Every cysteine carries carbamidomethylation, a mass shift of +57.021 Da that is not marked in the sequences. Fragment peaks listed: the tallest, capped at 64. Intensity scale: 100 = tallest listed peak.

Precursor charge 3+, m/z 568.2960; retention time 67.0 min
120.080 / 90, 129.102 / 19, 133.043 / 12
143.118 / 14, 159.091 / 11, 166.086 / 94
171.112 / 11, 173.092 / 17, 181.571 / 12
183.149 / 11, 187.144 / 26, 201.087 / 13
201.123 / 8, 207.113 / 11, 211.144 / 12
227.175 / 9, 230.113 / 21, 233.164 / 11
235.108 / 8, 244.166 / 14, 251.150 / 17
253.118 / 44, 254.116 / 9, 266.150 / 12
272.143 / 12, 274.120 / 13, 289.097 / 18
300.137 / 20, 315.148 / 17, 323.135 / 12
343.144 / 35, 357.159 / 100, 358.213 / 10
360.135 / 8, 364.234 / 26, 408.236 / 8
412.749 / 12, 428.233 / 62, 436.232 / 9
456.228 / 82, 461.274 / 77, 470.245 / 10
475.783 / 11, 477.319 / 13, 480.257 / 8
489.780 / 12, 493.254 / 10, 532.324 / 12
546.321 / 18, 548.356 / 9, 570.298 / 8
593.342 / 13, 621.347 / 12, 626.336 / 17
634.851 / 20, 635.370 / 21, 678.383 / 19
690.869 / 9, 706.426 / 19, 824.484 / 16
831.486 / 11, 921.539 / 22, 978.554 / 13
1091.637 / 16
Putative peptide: AVQHGKPIFICQASF (0.99)
Elemental formula: C78H119N21O20S
Calculated monoisotopic mass: 1701.8661 Da
Error: +0.0 ppm
Share of listed intensity explained: 31%
Cleavages seen: 10 of 14
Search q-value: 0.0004
Taxon: Homo sapiens
Observed mass: 1701.866 Da
Interpreted peaks: 166.09 -> y1, 253.12 -> y2, 171.11 -> b2, 436.23 -> b4, 493.25 -> b5, 621.35 -> b6, 831.49 -> b8, 978.55 -> b9, 489.78 -> b9 2+, 1091.64 -> b10, 546.32 -> b10 2+, 626.34 -> b11 2+, 235.11 -> y2-H2O, 143.12 -> a2, 408.24 -> a4, 358.21 -> PIF internal, 360.14 -> CQA internal, 120.08 -> Imm-F, 133.04 -> Imm-C(cam)

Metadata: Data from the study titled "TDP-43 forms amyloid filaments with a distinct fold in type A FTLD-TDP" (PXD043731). Species sampled: Homo sapiens. Sarkosyl-insoluble, pronase-treated TDP-43 filaments dissolved in HFIP, reduced, alkylated, chymotrypsin-digested, STAGE-tip fractionated; nanoLC C18 (HSS T3) on Orbitrap Eclipse, DDA HCD MS2. The peptides come from proteins digested with chymotrypsin. Instrument: Orbitrap Eclipse; fragmentation: HCD.